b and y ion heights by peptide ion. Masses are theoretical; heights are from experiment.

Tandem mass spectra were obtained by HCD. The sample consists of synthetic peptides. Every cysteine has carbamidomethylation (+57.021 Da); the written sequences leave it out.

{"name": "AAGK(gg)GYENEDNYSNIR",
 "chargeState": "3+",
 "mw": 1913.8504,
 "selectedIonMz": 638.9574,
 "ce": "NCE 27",
 "ions": [[143.081,250,"b2"],[175.119,120,"y1"],[200.103,30,"b3"],[288.203,90,"y2"],[326.674,40,"y5++"],[383.696,20,"y6++"],[396.188,20,"b7++"],[402.246,190,"y3"],[441.209,20,"y7++"],[442.241,150,"b4"],[453.209,30,"b8++"],[489.278,999,"y4"],[499.262,50,"b5"],[517.731,60,"b9++"],[562.752,30,"y9++"],[575.244,50,"b10++"],[627.273,50,"y10++"],[632.265,40,"b11++"],[652.341,589,"y5"],[662.326,170,"b6"],[708.805,10,"y11++"],[713.797,40,"b12++"],[737.316,20,"y12++"],[766.384,500,"y6"],[791.368,180,"b7"],[858.385,70,"y13++"],[881.411,529,"y7"],[886.895,300,"y14++"],[905.411,130,"b8"],[922.414,50,"y15++"],[1010.454,100,"y8"],[1034.454,50,"b9"],[1124.497,80,"y9"],[1149.481,50,"b10"],[1253.539,30,"y10"],[1263.524,50,"b11"],[1416.603,10,"y11"],[1473.624,40,"y12"]]}

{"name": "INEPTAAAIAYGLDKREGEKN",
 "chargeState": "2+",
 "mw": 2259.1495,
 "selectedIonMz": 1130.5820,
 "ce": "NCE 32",
 "ions": [[228.134,400,"b2"],[261.156,40,"y2"],[357.177,280,"b3"],[447.220,40,"y4"],[555.277,50,"b5"],[576.262,50,"y5"],[626.314,100,"b6"],[690.349,40,"y12++"],[697.352,190,"b7"],[732.363,120,"y6"],[746.891,30,"y13++"],[768.389,360,"b8"],[782.410,70,"y14++"],[817.928,40,"y15++"],[853.447,120,"y16++"],[860.458,989,"y7"],[881.473,110,"b9"],[952.510,999,"b10"],[975.485,160,"y8"],[1000.508,60,"b19++"],[1017.019,150,"y19++"],[1064.555,250,"b20++"],[1074.040,140,"y20++"],[1088.569,60,"y9"],[1145.591,460,"y10"],[1172.595,40,"b12"],[1308.654,480,"y11"],[1379.691,789,"y12"],[1492.775,390,"y13"],[1563.812,400,"y14"],[1634.850,250,"y15"],[1705.887,60,"y16"],[1806.934,40,"y17"],[1903.987,120,"y18"]]}

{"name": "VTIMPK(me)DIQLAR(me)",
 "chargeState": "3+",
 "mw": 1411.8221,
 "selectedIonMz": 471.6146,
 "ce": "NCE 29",
 "ions": [[189.135,70,"y1"],[201.123,170,"b2"],[373.256,50,"y3"],[436.272,60,"y7++"],[484.798,999,"y8++"],[501.314,30,"y4"],[550.318,619,"y9++"],[606.860,899,"y10++"],[657.384,639,"y11++"],[729.425,90,"y6"],[871.536,30,"y7"],[968.589,180,"y8"]]}

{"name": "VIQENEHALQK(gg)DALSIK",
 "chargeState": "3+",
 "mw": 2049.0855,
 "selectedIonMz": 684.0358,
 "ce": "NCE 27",
 "ions": [[147.113,80,"y1"],[213.160,260,"b2"],[260.197,40,"y2"],[341.218,60,"b3"],[347.229,80,"y3"],[460.313,30,"y4"],[508.790,20,"y8++"],[531.350,70,"y5"],[600.851,20,"y10++"],[646.377,100,"y6"],[669.380,70,"y11++"],[733.902,50,"y12++"],[790.923,160,"y13++"],[855.444,430,"y14++"],[888.515,70,"y7"],[919.474,999,"y15++"],[976.016,190,"y16++"],[1016.573,50,"y8"],[1034.526,20,"b9"],[1129.658,60,"y9"],[1200.695,50,"y10"]]}

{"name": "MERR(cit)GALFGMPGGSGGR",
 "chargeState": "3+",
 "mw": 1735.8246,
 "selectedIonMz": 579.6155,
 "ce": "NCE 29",
 "ions": [[289.162,10,"y3"],[294.148,739,"y7++"],[359.669,30,"y8++"],[433.215,60,"y5"],[490.237,200,"y6"],[510.258,60,"b9++"],[587.290,999,"y7"],[702.335,50,"b6"],[718.330,30,"y8"],[775.352,150,"y9"],[815.419,90,"b7"],[922.420,50,"y10"],[962.488,30,"b8"],[1019.509,190,"b9"],[1150.550,230,"b10"]]}

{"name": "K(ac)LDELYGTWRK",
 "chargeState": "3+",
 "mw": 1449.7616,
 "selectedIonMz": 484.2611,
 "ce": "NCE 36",
 "ions": [[147.113,40,"y1"],[284.197,240,"b2"],[295.674,50,"y4++"],[303.214,50,"y2"],[324.185,60,"y5++"],[399.224,310,"b3"],[405.716,110,"y6++"],[489.293,160,"y3"],[528.266,330,"b4"],[584.293,60,"y9++"],[590.341,180,"y4"],[640.835,30,"y10++"],[641.350,50,"b5"],[647.362,999,"y5"],[810.426,609,"y6"],[923.510,120,"y7"],[1052.552,40,"y8"],[1167.579,40,"y9"]]}

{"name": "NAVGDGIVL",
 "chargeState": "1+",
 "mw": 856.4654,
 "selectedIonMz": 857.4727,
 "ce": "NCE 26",
 "ions": [[186.087,130,"b2"],[231.170,80,"y2"],[285.156,350,"b3"],[342.177,90,"b4"],[457.204,220,"b5"],[514.226,340,"b6"],[516.303,10,"y5"],[573.324,190,"y6"],[627.310,999,"b7"],[672.393,180,"y7"],[726.378,490,"b8"],[743.430,20,"y8"]]}

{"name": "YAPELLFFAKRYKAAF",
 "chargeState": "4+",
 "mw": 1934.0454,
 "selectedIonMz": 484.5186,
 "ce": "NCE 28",
 "ions": [[166.086,100,"y1"],[235.108,290,"b2"],[237.123,30,"y2"],[367.878,20,"y9+++"],[416.901,70,"y10+++"],[442.261,20,"y7++"],[454.596,30,"y11+++"],[461.203,50,"b4"],[477.780,90,"y8++"],[492.290,10,"y12+++"],[543.305,10,"b13+++"],[551.314,230,"y9++"],[567.656,999,"y14+++"],[574.287,70,"b5"],[591.335,50,"y15+++"],[624.848,320,"y10++"],[681.390,110,"y11++"],[687.371,20,"b6"],[737.932,150,"y12++"],[802.453,110,"y13++"]]}

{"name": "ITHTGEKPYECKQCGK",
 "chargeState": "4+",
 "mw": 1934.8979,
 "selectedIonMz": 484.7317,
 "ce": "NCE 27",
 "ions": [[215.139,125,"b2"],[352.198,36,"b3"],[364.165,36,"y3"],[384.206,36,"b7++"],[390.507,178,"y9+++"],[390.678,143,"y6++"],[453.246,18,"b4"],[476.220,36,"y11+++"],[492.223,54,"y4"],[495.227,54,"y12+++"],[528.910,161,"y13+++"],[536.731,54,"y8++"],[574.596,820,"y14+++"],[578.785,54,"b10++"],[585.258,392,"y9++"],[597.271,54,"b15+++"],[608.279,999,"y15+++"],[620.318,18,"y5"],[639.310,71,"b6"],[649.305,18,"y10++"],[742.337,71,"y12++"],[767.405,18,"b7"],[780.349,18,"y6"],[792.861,214,"y13++"]]}

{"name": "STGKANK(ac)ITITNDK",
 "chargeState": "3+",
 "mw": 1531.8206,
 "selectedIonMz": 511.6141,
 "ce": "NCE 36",
 "ions": [[147.113,150,"y1"],[189.087,220,"b2"],[262.140,260,"y2"],[365.198,210,"b7++"],[374.203,70,"b4"],[376.183,300,"y3"],[445.241,120,"b5"],[477.230,859,"y4"],[559.283,180,"b6"],[590.314,320,"y5"],[672.878,160,"y12++"],[691.362,999,"y6"],[729.389,330,"b7"],[804.446,170,"y7"],[974.552,20,"y8"],[1088.595,30,"y9"],[1159.632,60,"y10"]]}

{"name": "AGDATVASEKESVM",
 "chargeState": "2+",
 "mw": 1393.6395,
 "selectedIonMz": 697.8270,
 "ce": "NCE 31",
 "ions": [[129.066,120,"b2"],[150.058,589,"y1"],[244.093,999,"b3"],[249.127,250,"y2"],[315.130,430,"b4"],[336.159,20,"y3"],[416.178,380,"b5"],[465.201,20,"y4"],[515.246,200,"b6"],[530.251,40,"b11++"],[573.767,100,"b12++"],[586.283,140,"b7"],[593.296,270,"y5"],[623.302,10,"b13++"],[673.315,30,"b8"],[722.339,150,"y6"],[802.358,50,"b9"],[809.371,529,"y7"],[880.408,969,"y8"],[930.453,30,"b10"],[979.477,390,"y9"],[1059.495,90,"b11"],[1080.524,260,"y10"],[1146.527,340,"b12"],[1151.561,40,"y11"],[1245.596,70,"b13"]]}

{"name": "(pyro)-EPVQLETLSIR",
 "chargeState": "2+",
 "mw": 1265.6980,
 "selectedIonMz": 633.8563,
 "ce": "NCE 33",
 "ions": [[175.119,250,"y1"],[209.092,180,"b2"],[288.203,90,"y2"],[308.160,60,"b3"],[375.235,290,"y3"],[436.219,430,"b4"],[488.319,150,"y4"],[549.303,190,"b5"],[589.367,430,"y5"],[718.409,999,"y6"],[831.493,719,"y7"],[959.552,210,"y8"],[1058.620,70,"y9"]]}